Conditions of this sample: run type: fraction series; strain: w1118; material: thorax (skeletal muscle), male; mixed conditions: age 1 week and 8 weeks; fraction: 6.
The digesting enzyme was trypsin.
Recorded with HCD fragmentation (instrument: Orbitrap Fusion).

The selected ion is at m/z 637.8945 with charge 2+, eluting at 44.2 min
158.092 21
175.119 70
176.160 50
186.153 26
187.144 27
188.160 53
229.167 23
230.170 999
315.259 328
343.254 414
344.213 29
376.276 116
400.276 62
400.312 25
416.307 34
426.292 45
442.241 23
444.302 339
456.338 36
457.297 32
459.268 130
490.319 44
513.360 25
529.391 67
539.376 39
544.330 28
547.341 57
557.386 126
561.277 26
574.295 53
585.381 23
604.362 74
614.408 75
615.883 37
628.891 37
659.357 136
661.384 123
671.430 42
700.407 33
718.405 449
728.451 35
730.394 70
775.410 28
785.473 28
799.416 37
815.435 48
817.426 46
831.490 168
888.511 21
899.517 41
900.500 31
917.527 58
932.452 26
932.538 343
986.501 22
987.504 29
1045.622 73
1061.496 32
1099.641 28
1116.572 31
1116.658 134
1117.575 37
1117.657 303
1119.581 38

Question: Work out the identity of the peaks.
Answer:
376.276	y1
490.319	y2
547.341	y3
604.362	y4
661.384	y5
718.405	y6
831.490	y7
932.538	y8
343.254	b1
444.302	b2
557.386	b3
614.408	b4
671.430	b5
728.451	b6
785.473	b7
899.517	b8
426.292	b2-18
539.376	b3-18
315.259	a1
416.307	a2
529.391	a3
628.891	parent-18(2+)
230.170	whole tag

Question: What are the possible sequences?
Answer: [TMT6plex]-ITIGGGGNK[TMT6plex]
Probability: 0.99
Probable second peptide in the scan: [TMT6plex]-LIEDDNGIR (2+, m/z 637.35): y1 175.119, b2 456.338, y4 459.268, y5 574.295, b3 585.381, b4 700.407, b5 815.435, b7 986.501